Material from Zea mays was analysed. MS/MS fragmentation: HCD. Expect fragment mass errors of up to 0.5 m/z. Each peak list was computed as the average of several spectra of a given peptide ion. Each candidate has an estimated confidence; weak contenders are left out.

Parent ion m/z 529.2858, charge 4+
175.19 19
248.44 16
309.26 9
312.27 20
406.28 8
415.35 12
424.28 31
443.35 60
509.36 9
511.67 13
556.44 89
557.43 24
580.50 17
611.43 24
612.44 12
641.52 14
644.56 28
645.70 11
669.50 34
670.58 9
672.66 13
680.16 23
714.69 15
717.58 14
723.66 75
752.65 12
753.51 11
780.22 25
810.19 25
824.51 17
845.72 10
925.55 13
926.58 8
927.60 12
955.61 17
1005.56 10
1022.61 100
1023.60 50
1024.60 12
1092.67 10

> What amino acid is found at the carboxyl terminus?
Arginine (R).

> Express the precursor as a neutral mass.
Applying (m/z − 1.00728) × 4 yields 2113.114 Da.

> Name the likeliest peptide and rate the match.
RAQSLLSAGAHPTAAADALHR (prob. 0.99)

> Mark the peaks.
175.19 -> y1 | 312.27 -> y2 | 415.35 -> a4 | 443.35 -> b4 | 556.44 -> b5 | 557.43 -> b5 isotope | 580.50 -> y11^2+ | 611.43 -> y5 | 612.44 -> y5 isotope | 641.52 -> a6 | 644.56 -> y13^2+ | 669.50 -> b6 | 670.58 -> b6 isotope | 672.66 -> b14-18^2+ | 680.16 -> y14^2+ | 723.66 -> y15^2+ | 752.65 -> b16^2+ | 753.51 -> y7 | 780.22 -> y16^2+ | 810.19 -> b17^2+ | 824.51 -> y8 | 845.72 -> b18^2+ | 925.55 -> y9 | 926.58 -> y9 isotope | 955.61 -> b10 | 1005.56 -> y10-17 | 1022.61 -> y10 | 1023.60 -> y10 isotope | 1092.67 -> b11

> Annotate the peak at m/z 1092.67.
Peak m/z 1092.67 -> b11: the first 11 residues (RAQSLLSAGAH), charge 1+.

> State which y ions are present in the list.
y1, y2, y5, y7, y8, y9, y10, y11, y13, y14, y15 and y16.

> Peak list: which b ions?
b4, b5, b6, b10, b11, b16, b17 and b18.